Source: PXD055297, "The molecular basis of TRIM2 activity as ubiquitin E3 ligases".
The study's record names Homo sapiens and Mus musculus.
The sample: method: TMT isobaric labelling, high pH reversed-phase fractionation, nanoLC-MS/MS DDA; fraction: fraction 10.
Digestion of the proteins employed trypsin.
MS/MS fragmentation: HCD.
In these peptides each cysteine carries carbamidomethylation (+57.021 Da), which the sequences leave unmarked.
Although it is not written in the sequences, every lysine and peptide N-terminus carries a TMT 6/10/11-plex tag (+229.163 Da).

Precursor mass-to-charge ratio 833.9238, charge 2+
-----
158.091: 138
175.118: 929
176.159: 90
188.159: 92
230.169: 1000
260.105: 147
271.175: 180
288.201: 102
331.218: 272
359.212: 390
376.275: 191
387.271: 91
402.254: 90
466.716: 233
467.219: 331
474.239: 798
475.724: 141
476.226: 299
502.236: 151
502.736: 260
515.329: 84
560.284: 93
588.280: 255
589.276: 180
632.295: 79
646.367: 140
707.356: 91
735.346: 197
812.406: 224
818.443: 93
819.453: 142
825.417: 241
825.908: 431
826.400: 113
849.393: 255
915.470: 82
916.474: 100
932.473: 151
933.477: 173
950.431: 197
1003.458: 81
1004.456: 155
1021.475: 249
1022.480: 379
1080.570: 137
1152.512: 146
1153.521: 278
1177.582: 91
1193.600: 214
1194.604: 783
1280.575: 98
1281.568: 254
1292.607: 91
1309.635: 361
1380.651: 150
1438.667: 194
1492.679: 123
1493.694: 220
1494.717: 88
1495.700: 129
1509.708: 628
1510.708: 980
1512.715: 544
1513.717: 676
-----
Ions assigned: y1 +R at 175.118, y2 +L at 288.201, y3 +V at 387.271, y4 +Q at 515.329, y5 +M at 646.367, y7 +TA at 818.443, y10 +NFN at 1193.600, b1 +E at 359.212, b2 +D at 474.239, b3 +N at 588.280, b4 +F at 735.346, b5 +N at 849.393, b6 +T at 950.431, b7 +A at 1021.475, b8 +M at 1152.512, b9 +Q at 1280.575, y1-17 at 158.091, y2-17 at 271.175, y8-17 at 915.470, b7-18 at 1003.458, b7-17 at 1004.456, a1 at 331.218, a3 at 560.284, a4 at 707.356, parent-17^2 at 825.417, cleaved tag at 230.169
Rank 1: EDNFNTAMQVLR, near certain
Mods: only the fixed ones
Calculated mass: 1665.8347 Da
Precursor error: -1.0 ppm
Bond coverage: 11 of 11
Neutral mass: 1665.833 Da
Order taken from the database: none